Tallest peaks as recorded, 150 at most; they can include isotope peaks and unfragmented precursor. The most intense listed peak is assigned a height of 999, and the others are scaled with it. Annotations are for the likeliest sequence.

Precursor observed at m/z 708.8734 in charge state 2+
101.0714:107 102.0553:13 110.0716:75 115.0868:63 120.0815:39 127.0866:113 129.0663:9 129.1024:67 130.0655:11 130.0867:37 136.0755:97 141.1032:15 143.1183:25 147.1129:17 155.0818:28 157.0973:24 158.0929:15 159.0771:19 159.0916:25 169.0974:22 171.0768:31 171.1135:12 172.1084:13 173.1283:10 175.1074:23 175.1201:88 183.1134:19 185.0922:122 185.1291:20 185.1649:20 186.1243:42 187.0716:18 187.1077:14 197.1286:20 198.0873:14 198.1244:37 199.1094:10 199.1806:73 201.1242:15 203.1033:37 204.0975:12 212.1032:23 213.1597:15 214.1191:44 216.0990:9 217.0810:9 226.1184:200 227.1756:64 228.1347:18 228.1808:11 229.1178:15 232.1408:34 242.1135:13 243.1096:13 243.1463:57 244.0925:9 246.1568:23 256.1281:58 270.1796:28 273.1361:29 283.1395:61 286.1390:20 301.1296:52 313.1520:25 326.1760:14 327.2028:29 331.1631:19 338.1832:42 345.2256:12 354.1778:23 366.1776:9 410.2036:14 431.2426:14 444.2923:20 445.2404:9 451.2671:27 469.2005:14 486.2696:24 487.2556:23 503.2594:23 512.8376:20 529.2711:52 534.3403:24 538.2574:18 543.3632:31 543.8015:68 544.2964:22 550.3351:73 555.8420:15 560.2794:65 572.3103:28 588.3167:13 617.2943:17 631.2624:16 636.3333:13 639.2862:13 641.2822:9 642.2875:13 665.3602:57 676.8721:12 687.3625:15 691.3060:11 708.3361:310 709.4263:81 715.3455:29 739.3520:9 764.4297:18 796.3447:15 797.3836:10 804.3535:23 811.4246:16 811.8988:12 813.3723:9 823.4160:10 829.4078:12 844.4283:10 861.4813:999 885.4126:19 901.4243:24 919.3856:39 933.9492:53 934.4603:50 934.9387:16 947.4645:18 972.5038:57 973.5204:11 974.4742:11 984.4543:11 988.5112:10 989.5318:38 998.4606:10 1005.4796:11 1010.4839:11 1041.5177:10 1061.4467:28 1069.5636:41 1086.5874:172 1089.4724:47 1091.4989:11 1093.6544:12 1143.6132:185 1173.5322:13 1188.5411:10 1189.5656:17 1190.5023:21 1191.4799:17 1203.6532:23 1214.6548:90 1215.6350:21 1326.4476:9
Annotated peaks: y1 +R (175.1201); y2 +Y (338.1832); y3 +I (451.2671); y4 +V (550.3351); y5 +D (665.3602); y6 +V (764.4297); y7 +P (861.4813); y7++ (431.2426); y8 +Q (989.5318); y9 +P (1086.5874); y9++ (543.8015); y10 +G (1143.6132); y10++ (572.3103); y11 +A (1214.6548); b2 +TT (203.1033); b4 +AG (331.1631); y1-NH3 (158.0929); y8-NH3 (972.5038); y8-H2O++ (486.2696); y9-NH3 (1069.5636); b2-H2O (185.0922); b3-H2O (256.1281); b4-H2O (313.1520); b5-H2O (410.2036); b6-H2O (538.2574); a2 (175.1074); internal-GP-CO (127.0866); internal-AG (129.0663); internal-GP (155.0818); internal-VI-CO (185.1649); internal-PV (197.1286); internal-PQ-CO (198.1244); internal-VI (213.1597); internal-PQ (226.1184); internal-GPQ (283.1395); internal-AGPQ (354.1778); internal-PQPVDV (636.3333); imm. Q (101.0714); imm. Y (136.0755)
Peptide call: TTAGPQPVDVIYR
Estimated probability: 90%
Alternative assignments: nothing close
Mods: none; Elemental formula: C63H101N17O20; Calculated monoisotopic mass: 1415.7409 Da; Intensity explained: 52%; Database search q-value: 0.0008; Measured neutral mass: 1415.732 Da; Residues whose order the peaks leave open: none

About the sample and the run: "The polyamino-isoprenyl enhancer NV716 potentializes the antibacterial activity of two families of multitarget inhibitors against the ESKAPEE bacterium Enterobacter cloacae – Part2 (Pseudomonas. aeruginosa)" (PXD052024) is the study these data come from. Sample: Pseudomonas aeruginosa BWHPSA046. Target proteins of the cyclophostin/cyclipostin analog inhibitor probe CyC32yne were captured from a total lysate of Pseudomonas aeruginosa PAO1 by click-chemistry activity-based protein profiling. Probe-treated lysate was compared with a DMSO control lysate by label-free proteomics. Digest: trypsin. The data come from Q Exactive Plus. Processing: isotope clusters collapsed and converted to charge 1; other peaks left as measured.